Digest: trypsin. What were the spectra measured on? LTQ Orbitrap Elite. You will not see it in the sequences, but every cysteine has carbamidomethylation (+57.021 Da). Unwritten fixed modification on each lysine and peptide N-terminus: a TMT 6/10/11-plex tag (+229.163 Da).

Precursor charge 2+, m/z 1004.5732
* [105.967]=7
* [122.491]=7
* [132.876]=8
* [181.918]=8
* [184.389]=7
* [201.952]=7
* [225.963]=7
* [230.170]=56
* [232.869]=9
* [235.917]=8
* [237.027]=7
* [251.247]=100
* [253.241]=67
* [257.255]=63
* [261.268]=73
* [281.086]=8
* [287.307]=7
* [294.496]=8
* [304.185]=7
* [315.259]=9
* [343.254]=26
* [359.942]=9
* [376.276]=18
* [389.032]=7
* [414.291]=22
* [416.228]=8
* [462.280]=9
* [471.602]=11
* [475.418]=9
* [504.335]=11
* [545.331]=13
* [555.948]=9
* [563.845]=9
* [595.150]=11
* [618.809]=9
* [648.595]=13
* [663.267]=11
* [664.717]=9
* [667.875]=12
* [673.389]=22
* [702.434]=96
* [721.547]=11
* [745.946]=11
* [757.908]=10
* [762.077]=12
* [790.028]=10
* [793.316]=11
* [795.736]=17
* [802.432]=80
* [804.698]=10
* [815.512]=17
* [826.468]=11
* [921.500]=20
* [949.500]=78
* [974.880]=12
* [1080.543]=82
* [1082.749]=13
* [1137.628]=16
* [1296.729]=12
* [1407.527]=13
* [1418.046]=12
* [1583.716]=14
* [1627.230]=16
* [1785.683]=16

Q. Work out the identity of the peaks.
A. {"376.28": "y_1", "504.34": "y_3", "702.43": "y_5", "815.51": "y_6", "343.25": "b_1", "414.29": "b_2", "545.33": "b_3", "673.39": "b_4", "802.43": "b_5", "949.50": "b_6", "1080.54": "b_7", "315.26": "a_1", "921.50": "a_6", "230.17": "whole tag"}

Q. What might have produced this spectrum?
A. LAMQEFMILPTGAK
Est. probability: 99%

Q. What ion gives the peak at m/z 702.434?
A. mz=702.434; ion=y_5; description=the last 5 residues (PTGAK), charge 1+

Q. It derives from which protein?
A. Enolase (MGAL_10B060766, A0A8B6C2P9), residues 163 to 176 (not unique: other genes encoding it, 1).